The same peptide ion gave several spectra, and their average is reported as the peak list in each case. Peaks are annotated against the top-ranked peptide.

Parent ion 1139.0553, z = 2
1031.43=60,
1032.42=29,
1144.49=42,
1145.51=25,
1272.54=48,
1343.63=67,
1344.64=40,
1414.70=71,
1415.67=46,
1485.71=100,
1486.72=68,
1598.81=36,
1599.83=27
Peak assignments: 1031.43 is y8, 1144.49 is y9 +L, 1272.54 is y10 +Q, 1343.63 is y11 +A, 1414.70 is y12 +A, 1485.71 is y13 +A, 1598.81 is y14 +I, 1032.42 is y8 isotope, 1145.51 is y9 isotope, 1344.64 is y11 isotope, 1415.67 is y12 isotope, 1486.72 is y13 isotope, 1599.83 is y14 isotope
Best candidate: YTDDALIAAAQLSYQYISDR - 0.90
Modifications: none
Calculated monoisotopic mass: 2276.0961 Da
Explained intensity: 100%
Bond coverage: 7 of 19

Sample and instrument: Sample species: Zea mays. Fragmentation mode: HCD. Expect fragment mass errors of up to 0.5 m/z.